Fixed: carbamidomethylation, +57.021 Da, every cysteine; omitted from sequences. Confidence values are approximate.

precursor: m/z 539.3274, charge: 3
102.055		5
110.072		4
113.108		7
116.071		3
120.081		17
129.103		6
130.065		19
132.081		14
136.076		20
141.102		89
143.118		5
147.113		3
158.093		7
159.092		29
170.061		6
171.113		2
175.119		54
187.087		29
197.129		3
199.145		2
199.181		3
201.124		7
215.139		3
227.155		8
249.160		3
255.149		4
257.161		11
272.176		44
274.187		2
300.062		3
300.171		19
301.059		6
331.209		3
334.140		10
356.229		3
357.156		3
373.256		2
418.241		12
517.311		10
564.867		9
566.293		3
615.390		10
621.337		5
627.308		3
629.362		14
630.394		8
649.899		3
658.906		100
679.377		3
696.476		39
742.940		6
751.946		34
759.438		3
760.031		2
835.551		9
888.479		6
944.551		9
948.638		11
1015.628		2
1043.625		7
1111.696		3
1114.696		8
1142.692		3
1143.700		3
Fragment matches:
| m/z | ion |
|---|---|
| 175.119 | y1 +R |
| 274.187 | y2 +V |
| 373.256 | y3 +V |
| 696.476 | y6 +PLL |
| 564.867 | y9^2 +YLR |
| 615.390 | y10^2 +T |
| 658.906 | y11^2 +S |
| 751.946 | y12^2 +W |
| 300.171 | b2 +LW |
| 158.093 | y1-NH3 |
| 257.161 | y2-NH3 |
| 356.229 | y3-NH3 |
| 835.551 | y7-NH3 |
| 948.638 | y8-NH3 |
| 1111.696 | y9-NH3 |
| 649.899 | y11-H2O^2 |
| 742.940 | y12-H2O^2 |
| 272.176 | a2 |
| 199.145 | int VV |
| 136.076 | Y immonium |
| 159.092 | W immonium |
Peptide matches:
1) LWSTYLRPLLVVR - very strong, 99%
PTMs: none | Elemental formula: C78H126N20O17 | Intensity explained: 53% | Bond coverage: 8 of 12 | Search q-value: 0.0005 | From protein: Glutaminyl-peptide cyclotransferase-like protein (QPCTL, Q9NXS2) | Position in protein: 93-105 | Organism: Homo sapiens | Neutral mass: 1614.960 Da

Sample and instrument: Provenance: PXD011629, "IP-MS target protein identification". The sample: material: SDS-PAGE gel band of immunoprecipitate; treatment: immunoprecipitation with monoclonal antibody; extract: antibody pull-down, in-gel digest. Proteins were digested with trypsin. Fragmentation: HCD.